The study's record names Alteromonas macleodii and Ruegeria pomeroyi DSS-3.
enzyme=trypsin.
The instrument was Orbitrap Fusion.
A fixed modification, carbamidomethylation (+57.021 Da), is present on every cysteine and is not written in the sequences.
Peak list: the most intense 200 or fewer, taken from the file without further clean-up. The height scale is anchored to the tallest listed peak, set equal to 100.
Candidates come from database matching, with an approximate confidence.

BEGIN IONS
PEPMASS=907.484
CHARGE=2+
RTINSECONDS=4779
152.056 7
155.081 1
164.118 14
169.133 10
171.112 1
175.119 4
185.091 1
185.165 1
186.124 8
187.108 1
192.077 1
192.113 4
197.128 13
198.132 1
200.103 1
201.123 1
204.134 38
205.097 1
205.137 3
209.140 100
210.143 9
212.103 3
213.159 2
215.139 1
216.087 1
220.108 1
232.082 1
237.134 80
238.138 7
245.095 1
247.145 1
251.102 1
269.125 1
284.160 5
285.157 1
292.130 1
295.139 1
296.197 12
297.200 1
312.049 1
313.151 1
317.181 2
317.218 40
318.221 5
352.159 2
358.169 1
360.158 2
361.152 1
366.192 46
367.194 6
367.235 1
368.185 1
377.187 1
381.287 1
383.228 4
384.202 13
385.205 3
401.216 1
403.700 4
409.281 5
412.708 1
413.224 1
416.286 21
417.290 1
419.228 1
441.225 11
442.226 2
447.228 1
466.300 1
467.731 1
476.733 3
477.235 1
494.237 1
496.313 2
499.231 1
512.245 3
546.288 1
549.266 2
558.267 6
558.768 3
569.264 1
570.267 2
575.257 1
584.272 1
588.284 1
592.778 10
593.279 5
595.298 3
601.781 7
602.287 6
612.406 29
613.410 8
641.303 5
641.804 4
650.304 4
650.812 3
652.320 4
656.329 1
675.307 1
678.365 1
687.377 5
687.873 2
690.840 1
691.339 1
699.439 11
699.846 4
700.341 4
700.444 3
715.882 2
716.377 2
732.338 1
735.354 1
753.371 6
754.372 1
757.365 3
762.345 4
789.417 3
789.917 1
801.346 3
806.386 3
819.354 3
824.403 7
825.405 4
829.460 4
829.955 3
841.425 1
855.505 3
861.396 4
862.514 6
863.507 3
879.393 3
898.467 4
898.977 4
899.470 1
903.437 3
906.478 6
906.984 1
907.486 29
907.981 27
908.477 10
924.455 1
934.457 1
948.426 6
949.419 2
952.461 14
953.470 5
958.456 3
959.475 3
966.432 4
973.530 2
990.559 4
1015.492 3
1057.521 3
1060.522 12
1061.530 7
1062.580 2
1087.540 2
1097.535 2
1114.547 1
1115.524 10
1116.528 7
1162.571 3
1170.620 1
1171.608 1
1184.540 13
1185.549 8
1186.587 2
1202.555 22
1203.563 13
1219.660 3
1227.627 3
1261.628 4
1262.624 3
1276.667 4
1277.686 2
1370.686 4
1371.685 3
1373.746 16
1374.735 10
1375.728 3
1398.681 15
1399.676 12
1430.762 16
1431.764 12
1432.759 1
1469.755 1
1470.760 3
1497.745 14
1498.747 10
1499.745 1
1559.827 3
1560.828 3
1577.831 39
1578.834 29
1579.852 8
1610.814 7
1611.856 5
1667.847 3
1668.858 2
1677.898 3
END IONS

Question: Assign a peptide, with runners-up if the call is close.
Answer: HVFGPGGTAQYSPVVLGK
Confidence in the match: near certain

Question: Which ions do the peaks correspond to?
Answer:
int(GP): 155.081
int(PV-CO): 169.133
int(LG): 171.112
int(SP): 185.091
int(VL-CO): 185.165
y2-H2O: 186.124
y2-NH3: 187.108
int(PV): 197.128
int(PV) isotope: 198.132
int(AQ): 200.103
y2: 204.134
int(FG): 205.097
y2 isotope: 205.137
a2: 209.140
a2 isotope: 210.143
int(GPG): 212.103
int(VL): 213.159
b2: 237.134
b2 isotope: 238.138
int(VF): 247.145
int(YS): 251.102
int(GPGG): 269.125
int(SPV): 284.160
int(QY): 292.130
int(PVV): 296.197
int(PVV) isotope: 297.200
int(PGGT): 313.151
y3: 317.218
y3 isotope: 318.221
int(GTAQ): 358.169
b3-H2O: 366.192
b3-H2O isotope: 367.194
int(SPVV): 383.228
b3: 384.202
b3 isotope: 385.205
int(VFGP): 401.216
b9-H2O 2+: 403.700
int(PVVL): 409.281
b9 2+: 412.708
y4: 416.286
y4 isotope: 417.290
b4: 441.225
b4 isotope: 442.226
int(PVVLG): 466.300
b10-H2O 2+: 467.731
b10 2+: 476.733
b10 2+ isotope: 477.235
int(PGGTAQ): 512.245
b11-H2O 2+: 549.266
b11 2+: 558.267
b11 2+ isotope: 558.768
b12-H2O 2+: 592.778
b12-H2O 2+ isotope: 593.279
b6: 595.298
b12 2+: 601.781
b12 2+ isotope: 602.287
y6: 612.406
y6 isotope: 613.410
b13-H2O 2+: 641.303
b13-H2O 2+ isotope: 641.804
b13 2+: 650.304
b7: 652.320
y14-H2O 2+: 678.365
y14 2+: 687.377
y14 2+ isotope: 687.873
b14-H2O 2+: 690.840
b14-H2O 2+ isotope: 691.339
y7: 699.439
b14 2+: 699.846
b14 2+ isotope: 700.341
y7 isotope: 700.444
y15 2+: 715.882
y15 2+ isotope: 716.377
b8-H2O: 735.354
b8: 753.371
b8 isotope: 754.372
y16 2+: 789.417
y16 2+ isotope: 789.917
b9-H2O: 806.386
b9: 824.403
b9 isotope: 825.405
prec-H2O 2+: 898.467
prec 2+: 907.486
prec 2+ isotope: 907.981
prec 2+ 2nd isotope: 908.477
b10-H2O: 934.457
b10: 952.461
b10 isotope: 953.470
y9-NH3: 973.530
y9: 990.559
b11: 1115.524
b11 isotope: 1116.528
b12-H2O: 1184.540
b12-H2O isotope: 1185.549
b12: 1202.555
b12 isotope: 1203.563
y12: 1219.660
a14: 1370.686
a14 isotope: 1371.685
y14: 1373.746
b14: 1398.681
b14 isotope: 1399.676
y15: 1430.762
y15 isotope: 1431.764
y15 2nd isotope: 1432.759
a15: 1469.755
b15: 1497.745
b15 isotope: 1498.747
b15 2nd isotope: 1499.745
y16-H2O: 1559.827
y16-H2O isotope: 1560.828
y16: 1577.831
y16 isotope: 1578.834
b16: 1610.814
b17: 1667.847
b17 isotope: 1668.858

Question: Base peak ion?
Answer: m/z 209.140 = a2; the first 2 residues (HV), charge 1+, minus CO.